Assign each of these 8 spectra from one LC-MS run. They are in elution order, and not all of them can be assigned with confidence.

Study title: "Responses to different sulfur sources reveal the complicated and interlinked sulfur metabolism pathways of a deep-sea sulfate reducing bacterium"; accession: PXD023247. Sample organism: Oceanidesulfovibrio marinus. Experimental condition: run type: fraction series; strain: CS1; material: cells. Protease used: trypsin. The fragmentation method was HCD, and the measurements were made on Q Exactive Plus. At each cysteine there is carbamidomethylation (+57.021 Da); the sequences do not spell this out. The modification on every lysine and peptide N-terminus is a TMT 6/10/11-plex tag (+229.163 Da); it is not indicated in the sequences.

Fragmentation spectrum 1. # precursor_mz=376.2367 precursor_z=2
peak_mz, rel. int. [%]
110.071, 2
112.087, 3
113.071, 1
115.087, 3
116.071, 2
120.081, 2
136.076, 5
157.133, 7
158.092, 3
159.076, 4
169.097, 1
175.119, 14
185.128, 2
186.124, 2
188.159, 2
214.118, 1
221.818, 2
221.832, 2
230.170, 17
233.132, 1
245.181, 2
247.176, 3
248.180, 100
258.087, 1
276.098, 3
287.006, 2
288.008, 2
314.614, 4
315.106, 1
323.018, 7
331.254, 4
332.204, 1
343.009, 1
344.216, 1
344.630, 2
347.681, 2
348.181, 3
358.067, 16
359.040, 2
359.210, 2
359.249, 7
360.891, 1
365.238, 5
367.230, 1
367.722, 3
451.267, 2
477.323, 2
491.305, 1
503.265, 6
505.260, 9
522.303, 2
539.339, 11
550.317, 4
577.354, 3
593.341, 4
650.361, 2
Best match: no peptide assigned

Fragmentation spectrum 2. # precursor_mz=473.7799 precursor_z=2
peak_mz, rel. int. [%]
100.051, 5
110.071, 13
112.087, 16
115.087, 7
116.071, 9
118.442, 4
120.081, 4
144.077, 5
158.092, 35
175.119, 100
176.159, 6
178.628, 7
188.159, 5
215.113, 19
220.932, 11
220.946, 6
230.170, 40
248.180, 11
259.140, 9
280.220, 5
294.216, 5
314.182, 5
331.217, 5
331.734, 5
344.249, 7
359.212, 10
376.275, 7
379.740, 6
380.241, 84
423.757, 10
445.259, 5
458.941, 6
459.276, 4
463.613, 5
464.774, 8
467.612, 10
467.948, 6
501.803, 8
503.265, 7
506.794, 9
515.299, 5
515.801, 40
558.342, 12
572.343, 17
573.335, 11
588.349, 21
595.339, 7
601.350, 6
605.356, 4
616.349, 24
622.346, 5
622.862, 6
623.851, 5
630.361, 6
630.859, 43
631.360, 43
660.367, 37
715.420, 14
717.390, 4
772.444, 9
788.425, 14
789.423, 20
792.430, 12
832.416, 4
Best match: ESGIVGR - tentative
Matched peaks: y1 at 175.119 | y6 at 588.349 | b1 at 359.212 | b3 at 503.265 | b4 at 616.349 | b5 at 715.420 | b6 at 772.444 | y1-NH3 at 158.092 | y2-NH3 at 215.113 | y3-NH3 at 314.182 | a1 at 331.217 | prec-H2O^2+ at 464.774 | immonium R-NH3 at 112.087 | cleaved tag at 230.170

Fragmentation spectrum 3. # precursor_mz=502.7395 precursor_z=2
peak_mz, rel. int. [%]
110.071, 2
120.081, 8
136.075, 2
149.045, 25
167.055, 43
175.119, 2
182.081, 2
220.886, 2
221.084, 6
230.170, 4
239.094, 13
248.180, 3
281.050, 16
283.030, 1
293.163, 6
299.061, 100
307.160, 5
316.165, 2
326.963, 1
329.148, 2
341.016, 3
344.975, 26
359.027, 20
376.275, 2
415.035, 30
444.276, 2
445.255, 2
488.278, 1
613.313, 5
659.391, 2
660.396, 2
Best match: none found

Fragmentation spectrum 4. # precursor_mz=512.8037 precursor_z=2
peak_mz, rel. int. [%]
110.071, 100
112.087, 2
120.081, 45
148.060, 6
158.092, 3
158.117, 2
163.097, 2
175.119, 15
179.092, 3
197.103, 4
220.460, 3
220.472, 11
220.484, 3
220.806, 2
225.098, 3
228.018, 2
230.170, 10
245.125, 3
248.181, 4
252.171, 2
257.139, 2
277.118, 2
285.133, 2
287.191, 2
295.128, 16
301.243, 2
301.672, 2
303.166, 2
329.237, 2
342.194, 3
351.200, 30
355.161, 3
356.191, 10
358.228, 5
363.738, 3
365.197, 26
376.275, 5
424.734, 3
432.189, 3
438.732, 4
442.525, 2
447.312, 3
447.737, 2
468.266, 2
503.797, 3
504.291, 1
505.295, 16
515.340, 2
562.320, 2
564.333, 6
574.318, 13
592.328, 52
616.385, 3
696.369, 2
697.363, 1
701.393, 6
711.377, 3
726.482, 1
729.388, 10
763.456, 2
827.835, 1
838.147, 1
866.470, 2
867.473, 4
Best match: VSVTFSR - tentative
Matched peaks: y1 at 175.119 | y6 at 696.369 | b1 at 329.237 | b3 at 515.340 | b4 at 616.385 | b5 at 763.456 | y1-NH3 at 158.092 | y2-NH3 at 245.125 | a1 at 301.243 | prec-H2O^2+ at 503.797 | prec-NH3^2+ at 504.291 | immonium R-NH3 at 112.087 | immonium F at 120.081 | cleaved tag at 230.170
Apparently also in the isolation window: GAFSHFE [z=2] - y1 at 148.060 | y2 at 295.128 | b2 at 358.228 | y3 at 432.189 | b3 at 505.295 | b4 at 592.328 | b5 at 729.388

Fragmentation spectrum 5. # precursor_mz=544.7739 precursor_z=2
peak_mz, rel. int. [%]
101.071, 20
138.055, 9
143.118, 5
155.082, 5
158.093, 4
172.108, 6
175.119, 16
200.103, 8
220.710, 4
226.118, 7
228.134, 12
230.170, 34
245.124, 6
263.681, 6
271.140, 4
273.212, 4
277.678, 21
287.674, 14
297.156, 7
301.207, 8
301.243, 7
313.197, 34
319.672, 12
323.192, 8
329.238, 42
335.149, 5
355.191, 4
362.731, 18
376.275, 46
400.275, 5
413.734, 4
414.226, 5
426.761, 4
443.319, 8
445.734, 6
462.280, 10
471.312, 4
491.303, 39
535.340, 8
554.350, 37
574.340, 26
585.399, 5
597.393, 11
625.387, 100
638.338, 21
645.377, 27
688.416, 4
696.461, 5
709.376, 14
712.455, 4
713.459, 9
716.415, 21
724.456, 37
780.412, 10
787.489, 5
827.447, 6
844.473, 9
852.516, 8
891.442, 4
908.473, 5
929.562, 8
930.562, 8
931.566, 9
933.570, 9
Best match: no reliable match
Several fragments fit a peptide of similar m/z: VPQAVQAAM[+15.9949]DK [z=3] - y1 at 376.275 | y2 at 491.303 | b3 at 554.350 | b4 at 625.387 | y3 at 638.338 | y4 at 709.376 | b5 at 724.456 | y5 at 780.412 | b6 at 852.516 | y6 at 908.473

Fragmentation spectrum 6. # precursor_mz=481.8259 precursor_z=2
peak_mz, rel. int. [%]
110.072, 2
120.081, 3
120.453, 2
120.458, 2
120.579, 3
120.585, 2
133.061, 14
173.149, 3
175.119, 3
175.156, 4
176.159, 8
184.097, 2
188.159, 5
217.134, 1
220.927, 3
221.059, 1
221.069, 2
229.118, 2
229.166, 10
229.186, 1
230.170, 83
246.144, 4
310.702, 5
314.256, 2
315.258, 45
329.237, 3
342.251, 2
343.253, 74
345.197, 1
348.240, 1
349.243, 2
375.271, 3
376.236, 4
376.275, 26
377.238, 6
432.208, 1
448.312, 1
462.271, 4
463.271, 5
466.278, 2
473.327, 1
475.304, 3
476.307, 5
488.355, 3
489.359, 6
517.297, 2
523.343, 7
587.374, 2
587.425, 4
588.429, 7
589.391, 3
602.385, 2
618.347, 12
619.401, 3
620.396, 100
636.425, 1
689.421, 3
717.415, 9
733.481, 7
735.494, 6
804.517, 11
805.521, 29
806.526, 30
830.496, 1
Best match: no confident match

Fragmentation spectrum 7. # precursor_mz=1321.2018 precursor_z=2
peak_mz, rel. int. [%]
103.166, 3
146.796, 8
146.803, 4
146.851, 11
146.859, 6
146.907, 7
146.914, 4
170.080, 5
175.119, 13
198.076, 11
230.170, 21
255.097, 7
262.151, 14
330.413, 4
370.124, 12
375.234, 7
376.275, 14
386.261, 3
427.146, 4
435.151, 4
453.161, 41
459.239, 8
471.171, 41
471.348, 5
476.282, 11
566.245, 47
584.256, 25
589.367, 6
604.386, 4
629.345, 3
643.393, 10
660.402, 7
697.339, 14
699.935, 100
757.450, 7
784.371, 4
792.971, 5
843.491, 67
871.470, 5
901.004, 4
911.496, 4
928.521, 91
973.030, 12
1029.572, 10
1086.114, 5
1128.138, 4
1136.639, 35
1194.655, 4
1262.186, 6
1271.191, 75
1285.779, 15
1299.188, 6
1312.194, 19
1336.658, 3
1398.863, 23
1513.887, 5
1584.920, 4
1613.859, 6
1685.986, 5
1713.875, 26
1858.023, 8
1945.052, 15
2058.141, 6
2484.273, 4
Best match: GFSANSARLPGVSRSGFSSVSVSR - speculative; NDGLLEQYSSPQAEYILDK - speculative
Matched peaks, assuming the first: y1 at 175.119 | y2 at 262.151 | prec-H2O^2+ at 1312.194 | cleaved tag at 230.170

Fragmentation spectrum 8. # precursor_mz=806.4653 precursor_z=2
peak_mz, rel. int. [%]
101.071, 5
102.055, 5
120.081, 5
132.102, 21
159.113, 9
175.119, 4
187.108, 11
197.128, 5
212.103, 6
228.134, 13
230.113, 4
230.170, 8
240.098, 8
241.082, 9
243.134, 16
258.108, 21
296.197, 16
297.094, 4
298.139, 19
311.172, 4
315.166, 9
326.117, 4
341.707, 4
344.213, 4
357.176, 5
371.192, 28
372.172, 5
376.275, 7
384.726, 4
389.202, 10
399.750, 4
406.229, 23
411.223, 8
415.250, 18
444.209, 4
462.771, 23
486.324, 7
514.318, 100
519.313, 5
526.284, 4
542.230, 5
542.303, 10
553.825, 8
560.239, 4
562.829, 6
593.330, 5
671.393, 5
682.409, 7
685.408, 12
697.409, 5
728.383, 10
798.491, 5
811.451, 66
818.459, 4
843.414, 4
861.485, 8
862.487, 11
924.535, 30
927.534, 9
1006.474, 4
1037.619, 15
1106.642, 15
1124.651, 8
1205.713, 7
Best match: NAVPAELLSVQEL - firm
Matched peaks: y1 at 132.102 | y3 at 389.202 | b1 at 344.213 | b2 at 415.250 | b3 at 514.318 | b5 at 682.409 | b6 at 811.451 | b7 at 924.535 | b8 at 1037.619 | b9 at 1124.651 | y2-H2O at 243.134 | y3-H2O at 371.192 | y3-NH3 at 372.172 | b9-H2O at 1106.642 | b10-H2O at 1205.713 | a3 at 486.324 | internal SV-CO at 159.113 | internal SV at 187.108 | internal VP at 197.128 | internal VQ at 228.134 | internal QE-CO at 230.113 | internal QE-H2O at 240.098 | internal QE at 258.108 | internal PAE at 298.139 | internal SVQ at 315.166 | internal VQE at 357.176 | internal PAEL at 411.223 | internal SVQE at 444.209 | immonium Q at 101.071 | immonium E at 102.055 | cleaved tag at 230.170